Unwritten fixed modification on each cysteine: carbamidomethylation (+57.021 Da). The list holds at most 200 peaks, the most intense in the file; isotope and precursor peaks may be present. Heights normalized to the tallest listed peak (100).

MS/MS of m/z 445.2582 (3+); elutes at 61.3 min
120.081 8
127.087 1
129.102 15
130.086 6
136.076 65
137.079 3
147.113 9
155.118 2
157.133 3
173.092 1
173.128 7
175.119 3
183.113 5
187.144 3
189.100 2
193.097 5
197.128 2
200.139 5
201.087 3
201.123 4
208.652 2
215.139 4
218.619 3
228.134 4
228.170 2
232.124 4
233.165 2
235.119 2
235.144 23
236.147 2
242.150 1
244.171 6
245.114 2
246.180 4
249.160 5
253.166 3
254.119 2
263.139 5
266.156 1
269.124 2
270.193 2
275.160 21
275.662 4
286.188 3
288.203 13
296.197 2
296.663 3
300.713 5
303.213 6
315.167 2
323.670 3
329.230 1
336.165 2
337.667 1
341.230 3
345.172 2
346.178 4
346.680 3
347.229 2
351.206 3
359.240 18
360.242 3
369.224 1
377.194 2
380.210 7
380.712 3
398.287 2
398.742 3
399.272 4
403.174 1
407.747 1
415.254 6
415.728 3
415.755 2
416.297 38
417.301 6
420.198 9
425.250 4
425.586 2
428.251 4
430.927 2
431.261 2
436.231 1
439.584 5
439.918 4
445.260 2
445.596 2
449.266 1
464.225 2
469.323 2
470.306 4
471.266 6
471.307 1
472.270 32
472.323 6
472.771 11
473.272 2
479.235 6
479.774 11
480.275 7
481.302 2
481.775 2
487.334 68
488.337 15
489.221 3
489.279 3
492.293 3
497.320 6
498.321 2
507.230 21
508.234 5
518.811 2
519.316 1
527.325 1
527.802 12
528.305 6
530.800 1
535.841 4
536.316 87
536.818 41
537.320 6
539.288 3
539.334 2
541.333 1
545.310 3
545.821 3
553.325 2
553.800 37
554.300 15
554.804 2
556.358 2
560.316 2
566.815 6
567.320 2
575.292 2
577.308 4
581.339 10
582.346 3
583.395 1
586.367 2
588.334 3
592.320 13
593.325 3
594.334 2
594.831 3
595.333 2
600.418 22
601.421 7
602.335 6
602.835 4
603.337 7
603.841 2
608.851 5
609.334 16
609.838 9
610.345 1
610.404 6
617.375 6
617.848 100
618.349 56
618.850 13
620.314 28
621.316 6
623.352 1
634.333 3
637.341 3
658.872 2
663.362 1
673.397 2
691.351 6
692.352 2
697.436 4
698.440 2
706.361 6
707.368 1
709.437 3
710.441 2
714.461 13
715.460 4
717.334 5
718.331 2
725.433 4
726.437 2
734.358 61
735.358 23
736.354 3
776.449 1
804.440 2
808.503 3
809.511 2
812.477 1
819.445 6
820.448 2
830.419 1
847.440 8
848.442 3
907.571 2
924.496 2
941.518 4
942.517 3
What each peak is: 147.11 is y1 +K, 303.21 is y2 +R, 416.30 is y3 +L, 208.65 is y3²⁺, 487.33 is y4 +A, 244.17 is y4²⁺, 600.42 is y5 +L, 300.71 is y5²⁺, 714.46 is y6 +N, 535.84 is y9²⁺ +RSL, 617.38 is y10²⁺ +Y, 420.20 is b3 +(carb)-GYR, 507.23 is b4 +S, 254.12 is b4²⁺, 620.31 is b5 +L, 734.36 is b6 +N, 847.44 is b7 +L, 129.10 is y1-H2O, 130.09 is y1-NH3, 286.19 is y2-NH3, 398.29 is y3-H2O, 399.27 is y3-NH3, 200.14 is y3-NH3²⁺, 469.32 is y4-H2O, 470.31 is y4-NH3, 583.40 is y5-NH3, 697.44 is y6-NH3, 527.33 is y9-NH3²⁺, 403.17 is b3-NH3, 489.22 is b4-H2O, 245.11 is b4-H2O²⁺, 717.33 is b6-NH3, 830.42 is b7-NH3, 479.24 is a4, 592.32 is a5, 706.36 is a6, 819.45 is a7, 439.58 is precursor-NH3³⁺, 445.26 is precursor³⁺, 315.17 is int. SLN, 341.23 is int. ALR, 428.25 is int. SLNL, 471.27 is int. RSLN, 136.08 is immonium Y, 137.08 is immonium Y iso1, 417.30 is y3 iso1, 439.92 is precursor-NH3³⁺ iso1, 445.60 is precursor³⁺ iso1, 471.31 is y4-NH3 iso1, 488.34 is y4 iso1, 508.23 is b4 iso1, 593.33 is a5 iso1, 601.42 is y5 iso1, 621.32 is b5 iso1, 698.44 is y6-NH3 iso1, 707.37 is a6 iso1, 715.46 is y6 iso1, 718.33 is b6-NH3 iso1, 735.36 is b6 iso1, 820.45 is a7 iso1, 848.44 is b7 iso1
Proposed peptide: (carb)-GYRSLNLALRK - 0.85
Mods: carbamylation on the N-terminus
Error: -7.4 ppm
Intensity explained: 39%
Bonds covered: 10 of 10
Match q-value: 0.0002
Protein's organism: Trichoplusia ni
Precursor neutral mass: 1332.753 Da
Stretches of unproven order: none

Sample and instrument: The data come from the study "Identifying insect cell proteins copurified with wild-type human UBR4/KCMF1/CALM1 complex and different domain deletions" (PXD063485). The biological material was derived from Trichoplusia ni. Proteins were proteolysed with trypsin. Fragmentation by HCD; spectra measured on Orbitrap Exploris 480.